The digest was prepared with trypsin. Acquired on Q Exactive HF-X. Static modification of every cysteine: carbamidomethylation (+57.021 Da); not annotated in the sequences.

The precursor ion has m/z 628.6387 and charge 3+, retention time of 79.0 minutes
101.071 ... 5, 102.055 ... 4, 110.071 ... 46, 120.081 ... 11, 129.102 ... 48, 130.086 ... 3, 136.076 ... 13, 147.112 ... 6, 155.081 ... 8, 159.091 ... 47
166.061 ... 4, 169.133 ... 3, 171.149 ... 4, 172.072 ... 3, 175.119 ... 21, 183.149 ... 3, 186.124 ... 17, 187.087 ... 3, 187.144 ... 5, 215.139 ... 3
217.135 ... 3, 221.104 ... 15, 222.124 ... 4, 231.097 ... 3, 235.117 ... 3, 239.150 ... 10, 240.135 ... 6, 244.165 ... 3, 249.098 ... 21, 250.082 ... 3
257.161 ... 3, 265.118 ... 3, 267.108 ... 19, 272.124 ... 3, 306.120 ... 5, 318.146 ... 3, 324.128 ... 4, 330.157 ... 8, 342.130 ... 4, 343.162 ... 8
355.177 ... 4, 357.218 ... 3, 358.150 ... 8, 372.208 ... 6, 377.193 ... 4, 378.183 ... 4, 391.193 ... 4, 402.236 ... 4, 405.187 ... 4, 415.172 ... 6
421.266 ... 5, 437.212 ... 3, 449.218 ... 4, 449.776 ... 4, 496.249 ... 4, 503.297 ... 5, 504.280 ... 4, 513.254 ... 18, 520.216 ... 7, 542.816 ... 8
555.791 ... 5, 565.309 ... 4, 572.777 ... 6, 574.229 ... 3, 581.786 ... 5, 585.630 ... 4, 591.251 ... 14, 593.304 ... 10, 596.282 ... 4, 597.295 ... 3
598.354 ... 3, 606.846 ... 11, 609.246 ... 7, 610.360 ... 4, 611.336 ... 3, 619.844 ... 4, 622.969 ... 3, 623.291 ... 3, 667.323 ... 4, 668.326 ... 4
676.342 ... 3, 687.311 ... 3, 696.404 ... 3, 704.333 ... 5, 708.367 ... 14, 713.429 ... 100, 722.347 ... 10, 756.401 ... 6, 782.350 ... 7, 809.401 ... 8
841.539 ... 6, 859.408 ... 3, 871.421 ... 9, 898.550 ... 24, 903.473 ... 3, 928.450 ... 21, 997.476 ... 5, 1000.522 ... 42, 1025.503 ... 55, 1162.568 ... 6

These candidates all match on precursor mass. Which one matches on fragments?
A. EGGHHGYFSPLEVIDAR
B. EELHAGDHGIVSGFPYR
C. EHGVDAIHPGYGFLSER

C
Matching b and y ions: 1 for A, 2 for B and 15 for C.

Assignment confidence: 99%
Annotation: 175.12 is y1, 391.19 is y3, 504.28 is y4, 708.37 is y6, 871.42 is y7, 928.45 is y8, 1025.50 is y9, 513.25 is y9^2+, 1162.57 is y10, 581.79 is y10^2+, 809.40 is y15^2+, 267.11 is b2, 324.13 is b3, 722.35 is b7, 859.41 is b8, 572.78 is y10-H2O^2+, 249.10 is b2-H2O, 306.12 is b3-H2O, 405.19 is b4-H2O, 520.22 is b5-H2O, 591.25 is b6-H2O, 704.33 is b7-H2O, 102.06 is a1, 622.97 is prec-NH3^3+, 272.12 is internal GVD, 318.15 is internal PGY, 343.16 is internal GVDA, 437.21 is internal DAIH, 110.07 is immonium H, 120.08 is immonium F, 136.08 is immonium Y